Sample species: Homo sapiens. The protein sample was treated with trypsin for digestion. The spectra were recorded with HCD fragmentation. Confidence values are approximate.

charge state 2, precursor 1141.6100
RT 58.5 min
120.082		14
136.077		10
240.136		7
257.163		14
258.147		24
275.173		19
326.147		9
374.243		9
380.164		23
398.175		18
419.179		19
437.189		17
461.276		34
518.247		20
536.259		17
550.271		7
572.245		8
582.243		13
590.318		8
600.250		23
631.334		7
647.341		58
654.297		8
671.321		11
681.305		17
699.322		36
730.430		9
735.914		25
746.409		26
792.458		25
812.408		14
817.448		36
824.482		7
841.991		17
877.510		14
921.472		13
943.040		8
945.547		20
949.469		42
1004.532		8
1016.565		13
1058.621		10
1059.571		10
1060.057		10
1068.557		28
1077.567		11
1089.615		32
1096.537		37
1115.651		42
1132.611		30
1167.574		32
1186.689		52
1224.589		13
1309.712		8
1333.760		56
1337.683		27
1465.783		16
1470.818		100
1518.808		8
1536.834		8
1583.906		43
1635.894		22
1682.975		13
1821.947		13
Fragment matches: 1470.818 is y14+, 647.341 is y6+, 1333.760 is y13+, 1186.689 is y12+, 1583.906 is y15+, 1115.651 is y11+, 949.469 is b8+, 1096.537 is b9+, 699.322 is b6+, 817.448 is y8+, 461.276 is y4+, 1167.574 is b10+, 1132.611 is parent-H2O++, 1068.557 is b20++, 1337.683 is b12+, 746.409 is y7+, 735.914 is y14++, 792.458 is y15++, 258.147 is y2-NH3+, 380.164 is b3-H2O+, 600.250 is b5+, 1635.894 is b15+, 945.547 is y9+, 275.173 is y2+, 398.175 is b3+, 681.305 is b6-H2O+, 841.991 is y16++, 437.189 is internal SFMA, 1465.783 is b13+, 257.163 is y2-H2O+, 812.408 is b7+, 877.510 is y17++, 120.082 is immonium F, 582.243 is b5-H2O+, 1224.589 is b11+, 921.472 is a8+, 1682.975 is y16+, 1821.947 is b17+, 1016.565 is y19++, 136.077 is immonium Y, 1060.057 is b20-NH3++, 1058.621 is y10+, 374.243 is y3+, 1004.532 is b19++, 1518.808 is b14-H2O+, 590.318 is y5+
Suggested sequence: YSFMAVIHFAGLKAVGESVQK
How sure: 0.99
Alternative assignments: nothing close
Formula: C106H164N26O28S
Precursor mass error: +5.5 ppm
Matched intensity: 85%
Cleavages seen: 19 of 20
Protein match: UDP-glucose 4-epimerase (GALE, Q14376)
Position in protein: 80-100
Protein's organism: Homo sapiens
Residues whose order the peaks leave open: Y1-S2